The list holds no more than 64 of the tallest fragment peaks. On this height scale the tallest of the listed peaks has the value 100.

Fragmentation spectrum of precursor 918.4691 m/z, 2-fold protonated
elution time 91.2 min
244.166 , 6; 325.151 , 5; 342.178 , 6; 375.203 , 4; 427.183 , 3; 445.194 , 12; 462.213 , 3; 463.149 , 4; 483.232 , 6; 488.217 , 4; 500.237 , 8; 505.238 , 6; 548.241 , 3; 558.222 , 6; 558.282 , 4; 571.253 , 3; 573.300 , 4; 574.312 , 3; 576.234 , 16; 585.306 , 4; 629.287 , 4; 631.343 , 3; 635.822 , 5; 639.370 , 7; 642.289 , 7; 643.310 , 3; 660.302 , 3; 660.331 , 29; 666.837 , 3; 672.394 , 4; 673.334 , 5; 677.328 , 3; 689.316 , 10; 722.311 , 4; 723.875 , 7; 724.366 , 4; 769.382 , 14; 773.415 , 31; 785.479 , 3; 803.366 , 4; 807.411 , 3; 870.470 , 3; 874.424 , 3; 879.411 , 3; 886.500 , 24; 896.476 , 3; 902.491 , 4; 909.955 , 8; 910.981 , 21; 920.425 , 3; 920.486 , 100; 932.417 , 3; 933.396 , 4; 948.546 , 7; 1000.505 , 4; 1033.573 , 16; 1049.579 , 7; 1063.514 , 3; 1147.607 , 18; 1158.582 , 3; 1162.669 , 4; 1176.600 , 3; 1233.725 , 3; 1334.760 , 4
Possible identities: {"LDTDMLNFILSNTNPK": "high"}
Elemental formula: C80H130N20O27S; Theoretical neutral mass: 1834.9135 Da; Precursor mass error: +5.5 ppm; Precursor neutral mass: 1834.924 Da; Stretches of unproven order: L1-D4, N12-N14, P15-K16
What each peak is: 244.166 -> y2; 573.300 -> y5; 660.331 -> y6; 773.415 -> y7; 886.500 -> y8; 1033.573 -> y9; 1147.607 -> y10; 574.312 -> y10²⁺; 445.194 -> b4; 576.234 -> b5; 689.316 -> b6; 803.366 -> b7; 1063.514 -> b9; 1176.600 -> b10; 643.310 -> y6-NH3; 427.183 -> b4-H2O; 558.222 -> b5-H2O; 932.417 -> b8-H2O; 933.396 -> b8-NH3; 1158.582 -> b10-H2O; 548.241 -> a5; 909.955 -> precursor-NH3²⁺; 375.203 -> int. LNF; 463.149 -> int. DTDM

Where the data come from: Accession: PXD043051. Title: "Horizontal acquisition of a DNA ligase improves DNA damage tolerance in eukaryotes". The material is from Adineta vaga. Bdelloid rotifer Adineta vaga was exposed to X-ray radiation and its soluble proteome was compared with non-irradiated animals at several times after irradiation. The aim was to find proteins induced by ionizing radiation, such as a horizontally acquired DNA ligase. Sample conditions: material: whole animal soluble protein extract. Protease for the digest: trypsin. The peptides were measured on timsTOF Pro.